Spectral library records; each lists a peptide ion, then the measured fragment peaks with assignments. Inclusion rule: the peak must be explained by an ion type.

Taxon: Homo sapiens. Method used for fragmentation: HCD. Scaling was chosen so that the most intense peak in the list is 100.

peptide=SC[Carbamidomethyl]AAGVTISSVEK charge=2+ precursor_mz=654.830
1) [129.103, 44.1] [y1-H2O+]
2) [130.087, 19.9] [y1-NH3+]
3) [133.043, 6.0] [imm C(cam)]
4) [147.113, 51.3] [y1+]
5) [220.075, 24.7] [a2+]
6) [248.070, 94.4] [b2+]
7) [258.146, 10.1] [y2-H2O+]
8) [276.156, 10.3] [y2+]
9) [319.108, 100.0] [b3+]
10) [375.230, 4.1] [y3+]
11) [390.146, 5.9] [b4+]
12) [429.154, 7.4] [b5-H2O+]
13) [462.255, 18.5] [y4+]
14) [549.287, 35.2] [y5+]
15) [662.372, 9.8] [y6+]
16) [763.422, 73.0] [y7+]
17) [862.484, 19.5] [y8+]
18) [919.513, 97.8] [y9+]
19) [990.555, 69.6] [y10+]
20) [1061.588, 81.8] [y11+]
Posterior probability: 0.99

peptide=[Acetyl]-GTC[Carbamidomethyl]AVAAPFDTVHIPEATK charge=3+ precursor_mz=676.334
1) [110.071, 3.0] [imm H]
2) [129.102, 7.9] [y1-H2O+]
3) [130.086, 4.0] [y1-NH3+]
4) [143.118, 5.9] [internal-AV-CO]
5) [147.113, 8.9] [y1+]
6) [171.112, 15.4] [internal-AV]
7) [217.133, 11.4] [internal-PF-CO]
8) [240.133, 3.5] [internal-AAP]
9) [242.150, 18.9] [internal-AVA]
10) [245.127, 5.1] [internal-PF]
11) [248.160, 11.8] [y2+]
12) [313.185, 4.2] [internal-AVAA]
13) [319.197, 16.2] [y3+]
14) [333.122, 3.0] [a3+]
15) [343.106, 11.6] [b3-H2O+]
16) [360.155, 21.8] [internal-PFD]
17) [361.115, 3.6] [b3+]
18) [398.221, 3.4] [y7++]
19) [404.159, 4.5] [a4+]
20) [414.143, 22.4] [b4-H2O+]
21) [431.191, 3.7] [internal-APFD]
22) [432.153, 15.8] [b4+]
23) [448.238, 2.9] [y4+]
24) [461.203, 7.3] [internal-PFDT]
25) [513.211, 19.6] [b5-H2O+]
26) [527.285, 4.9] [y5-H2O+]
27) [531.219, 5.6] [b5+]
28) [545.292, 100.0] [y5+]
29) [555.791, 8.9] [y10++]
30) [560.272, 5.9] [internal-PFDTV]
31) [584.249, 8.5] [b6-H2O+]
32) [602.262, 3.8] [b6+]
33) [629.325, 9.7] [y11++]
34) [655.287, 6.1] [b7-H2O+]
35) [658.376, 22.2] [y6+]
36) [668.845, 11.6] [y12-H2O++]
37) [697.331, 15.8] [internal-PFDTVH]
38) [704.365, 7.0] [y13-H2O++]
39) [713.369, 60.6] [y13++]
40) [748.888, 61.1] [y14++]
41) [795.433, 41.8] [y7+]
42) [798.423, 28.4] [y15++]
43) [833.946, 9.4] [y16++]
44) [894.501, 9.1] [y8+]
45) [995.550, 13.6] [y9+]
46) [1110.573, 13.8] [y10+]
47) [1257.639, 9.1] [y11+]
48) [1354.698, 28.0] [y12+]
49) [1425.744, 2.9] [y13+]
Posterior probability: 0.99

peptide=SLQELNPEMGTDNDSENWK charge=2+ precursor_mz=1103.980
1) [159.092, 7.2] [imm W]
2) [173.129, 26.9] [a2+]
3) [199.109, 3.1] [internal-PE-CO]
4) [201.124, 22.8] [b2+]
5) [212.103, 7.2] [internal-NP]
6) [215.139, 3.1] [internal-EL-CO]
7) [225.123, 4.3] [internal-EL-H2O]
8) [227.102, 12.2] [internal-PE]
9) [228.134, 9.7] [internal-LN]
10) [230.114, 8.4] [internal-QE-CO]
11) [240.098, 7.8] [internal-QE-H2O]
12) [242.150, 12.9] [internal-LQ]
13) [243.134, 4.1] [internal-EL]
14) [258.109, 49.5] [internal-QE]
15) [311.171, 7.0] [b3-H2O+]
16) [312.155, 6.8] [b3-NH3+]
17) [329.183, 29.9] [b3+]
18) [331.124, 2.4] [internal-TDN]
19) [333.191, 12.5] [y2+]
20) [353.182, 7.6] [internal-LQE-H2O]
21) [357.178, 3.2] [internal-ELN]
22) [358.143, 3.6] [internal-PEM]
23) [371.193, 28.3] [internal-LQE]
24) [440.213, 15.3] [b4-H2O+]
25) [441.200, 8.8] [b4-NH3+]
26) [447.235, 16.6] [y3+]
27) [454.231, 2.4] [internal-ELNP]
28) [458.225, 49.9] [b4+]
29) [543.314, 10.2] [a5+]
30) [553.297, 10.4] [b5-H2O+]
31) [571.312, 12.7] [b5+]
32) [576.279, 6.8] [y4+]
33) [663.308, 27.8] [y5+]
34) [667.346, 2.7] [b6-H2O+]
35) [668.332, 3.6] [b6-NH3+]
36) [685.346, 8.0] [b6+]
37) [778.336, 9.2] [y6+]
38) [875.355, 2.6] [y7-NH3+]
39) [892.382, 22.4] [y7+]
40) [1007.410, 8.5] [y8+]
41) [1108.462, 12.0] [y9+]
42) [1165.478, 30.5] [y10+]
43) [1278.519, 3.5] [y11-H2O+]
44) [1296.519, 22.3] [y11+]
45) [1425.558, 8.9] [y12+]
46) [1504.615, 10.9] [y13-H2O+]
47) [1505.580, 14.1] [y13-NH3+]
48) [1522.612, 100.0] [y13+]
49) [1619.627, 4.2] [y14-NH3+]
50) [1636.653, 20.3] [y14+]
51) [1749.731, 3.9] [y15+]
Posterior probability: 0.99

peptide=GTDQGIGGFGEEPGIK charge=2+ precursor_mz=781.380
1) [120.081, 8.2] [imm F]
2) [129.103, 42.9] [y1-H2O+]
3) [130.087, 10.5] [y1-NH3+]
4) [131.082, 3.5] [a2+]
5) [141.066, 6.7] [b2-H2O+]
6) [147.113, 27.8] [y1+]
7) [155.082, 3.7] [internal-PG]
8) [159.078, 7.0] [b2+]
9) [171.113, 4.8] [internal-GI]
10) [244.093, 17.9] [internal-DQ]
11) [256.092, 16.2] [b3-H2O+]
12) [260.199, 6.2] [y2+]
13) [301.115, 7.1] [internal-DQG]
14) [414.271, 64.6] [y4+]
15) [442.160, 7.5] [b5-NH3+]
16) [459.185, 7.4] [b5+]
17) [543.318, 6.7] [y5+]
18) [554.259, 7.9] [b6-H2O+]
19) [729.383, 7.0] [y7+]
20) [876.447, 16.6] [y8+]
21) [933.476, 21.0] [y9+]
22) [990.488, 100.0] [y10+]
23) [1160.596, 30.3] [y12+]
Posterior probability: 0.99

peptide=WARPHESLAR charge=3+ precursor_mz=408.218
1) [110.071, 31.5] [imm H]
2) [112.087, 4.2] [imm R-NH3]
3) [158.093, 11.9] [y1-NH3+]
4) [159.091, 60.4] [imm W]
5) [173.128, 2.9] [internal-SL-CO]
6) [175.119, 63.0] [y1+]
7) [201.123, 8.7] [internal-SL]
8) [229.129, 10.1] [y2-NH3+]
9) [235.119, 10.4] [internal-PH]
10) [246.155, 12.9] [y2+]
11) [316.158, 17.5] [b5-NH3++]
12) [324.671, 10.1] [b5++]
13) [356.688, 3.2] [y6++]
14) [359.238, 7.8] [y3+]
15) [380.679, 4.9] [b6-NH3++]
16) [402.544, 74.0] [precursor-NH3+++]
17) [405.216, 12.1] [y7++]
18) [424.194, 4.6] [b7-NH3++]
19) [446.275, 43.7] [y4+]
20) [474.753, 2.9] [y8-NH3++]
21) [475.258, 3.1] [y8-NH3++ iso1]
22) [483.266, 17.1] [y8++]
23) [509.785, 4.3] [y9-H2O++]
24) [510.282, 4.8] [y9-H2O++ iso1]
25) [511.273, 3.1] [b4+]
26) [518.786, 100.0] [y9++]
27) [557.302, 11.3] [y5-H2O+]
28) [575.314, 32.4] [y5+]
29) [631.302, 3.8] [b5-NH3+]
30) [648.338, 3.5] [b5+]
31) [712.371, 3.1] [y6+]
32) [809.425, 19.9] [y7+]
Posterior probability: 0.99